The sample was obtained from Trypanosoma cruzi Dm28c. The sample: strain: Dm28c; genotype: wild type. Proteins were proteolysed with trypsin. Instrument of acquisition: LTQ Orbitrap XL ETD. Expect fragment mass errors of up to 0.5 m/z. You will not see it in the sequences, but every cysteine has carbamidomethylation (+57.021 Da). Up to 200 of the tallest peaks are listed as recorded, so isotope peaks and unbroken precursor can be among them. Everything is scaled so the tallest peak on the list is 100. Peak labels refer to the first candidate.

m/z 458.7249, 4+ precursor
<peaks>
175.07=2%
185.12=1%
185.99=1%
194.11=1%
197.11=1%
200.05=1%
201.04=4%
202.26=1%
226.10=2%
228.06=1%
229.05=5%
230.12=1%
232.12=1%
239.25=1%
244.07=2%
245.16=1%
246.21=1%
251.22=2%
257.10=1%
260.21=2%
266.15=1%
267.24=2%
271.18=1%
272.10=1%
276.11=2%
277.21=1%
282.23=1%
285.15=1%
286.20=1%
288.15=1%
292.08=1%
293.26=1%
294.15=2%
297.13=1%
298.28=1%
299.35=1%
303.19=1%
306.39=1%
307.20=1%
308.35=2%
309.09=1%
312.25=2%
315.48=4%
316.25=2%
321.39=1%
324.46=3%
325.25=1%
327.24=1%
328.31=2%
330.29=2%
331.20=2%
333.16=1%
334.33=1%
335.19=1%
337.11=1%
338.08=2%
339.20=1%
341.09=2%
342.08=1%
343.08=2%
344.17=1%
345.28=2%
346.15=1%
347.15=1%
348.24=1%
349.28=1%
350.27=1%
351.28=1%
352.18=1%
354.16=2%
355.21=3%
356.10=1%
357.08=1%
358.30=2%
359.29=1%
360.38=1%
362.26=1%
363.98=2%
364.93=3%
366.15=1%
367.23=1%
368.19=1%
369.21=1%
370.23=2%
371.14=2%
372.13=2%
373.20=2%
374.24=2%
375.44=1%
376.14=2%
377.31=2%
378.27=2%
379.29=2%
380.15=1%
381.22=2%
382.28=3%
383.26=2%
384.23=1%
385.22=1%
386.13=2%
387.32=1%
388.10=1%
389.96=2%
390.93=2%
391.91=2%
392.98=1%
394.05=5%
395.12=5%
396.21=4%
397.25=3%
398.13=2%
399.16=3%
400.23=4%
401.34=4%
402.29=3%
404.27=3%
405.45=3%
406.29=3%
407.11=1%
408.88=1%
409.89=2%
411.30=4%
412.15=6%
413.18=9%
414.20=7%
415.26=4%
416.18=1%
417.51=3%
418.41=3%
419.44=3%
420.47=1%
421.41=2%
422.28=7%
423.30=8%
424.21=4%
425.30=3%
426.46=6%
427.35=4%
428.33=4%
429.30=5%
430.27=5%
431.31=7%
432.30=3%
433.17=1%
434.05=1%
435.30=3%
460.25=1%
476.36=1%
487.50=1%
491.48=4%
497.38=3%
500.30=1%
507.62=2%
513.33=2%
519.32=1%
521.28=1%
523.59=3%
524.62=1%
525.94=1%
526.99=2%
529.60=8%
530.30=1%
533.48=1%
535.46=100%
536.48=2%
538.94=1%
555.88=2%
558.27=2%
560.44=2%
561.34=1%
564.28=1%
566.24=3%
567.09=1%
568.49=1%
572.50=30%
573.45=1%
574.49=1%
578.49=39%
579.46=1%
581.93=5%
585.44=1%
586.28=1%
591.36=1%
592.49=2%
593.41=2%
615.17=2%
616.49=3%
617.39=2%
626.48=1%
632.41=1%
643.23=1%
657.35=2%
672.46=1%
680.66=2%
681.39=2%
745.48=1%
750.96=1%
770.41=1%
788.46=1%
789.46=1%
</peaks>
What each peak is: y(1)+ (175.07); y(2)+ (276.11); y(3)+ (404.27); y(14)+++ (578.49); b(2)+ (229.05); b(9)++ or y(13)+++ (535.46)
Suggested sequence: VENEQLRAEDEDKTR 0.99
Modifications: none
Formula: C73H122N24O31
Intensity explained: 26%
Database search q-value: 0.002
From protein: Flagellar attachment zone protein 1 conserved domain-containing protein (C4B63_49g71, A0A2V2V4Z1)